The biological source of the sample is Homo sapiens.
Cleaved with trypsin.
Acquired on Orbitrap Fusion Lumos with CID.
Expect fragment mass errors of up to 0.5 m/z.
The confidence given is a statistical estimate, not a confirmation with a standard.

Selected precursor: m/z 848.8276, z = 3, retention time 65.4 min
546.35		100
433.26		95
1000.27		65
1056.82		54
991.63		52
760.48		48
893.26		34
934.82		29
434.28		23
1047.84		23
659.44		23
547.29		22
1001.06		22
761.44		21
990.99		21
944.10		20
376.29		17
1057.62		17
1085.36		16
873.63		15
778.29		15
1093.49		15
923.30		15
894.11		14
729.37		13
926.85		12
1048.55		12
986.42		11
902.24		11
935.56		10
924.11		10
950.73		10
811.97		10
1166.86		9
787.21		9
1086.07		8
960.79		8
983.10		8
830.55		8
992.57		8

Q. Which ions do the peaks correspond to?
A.
y1+	376.29
y2+	433.26
y2+ iso1	434.28
y3+	546.35
y3+ iso1	547.29
y4+	659.44
y16+++	729.37
y5+	760.48
y5+ iso1	761.44
y17+++	778.29
y6+	873.63
b14++	893.26
b16-H2O++	990.99
b16++	1000.27
b17++	1056.82
b18++	1085.36
y16++	1093.49
y17++	1166.86

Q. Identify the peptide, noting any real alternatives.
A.
* VIFPAAEDK(+229.16)DQDLITIIGK(+229.16), 99%

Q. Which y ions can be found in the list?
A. y1, y2, y3, y4, y5, y6, y16 and y17.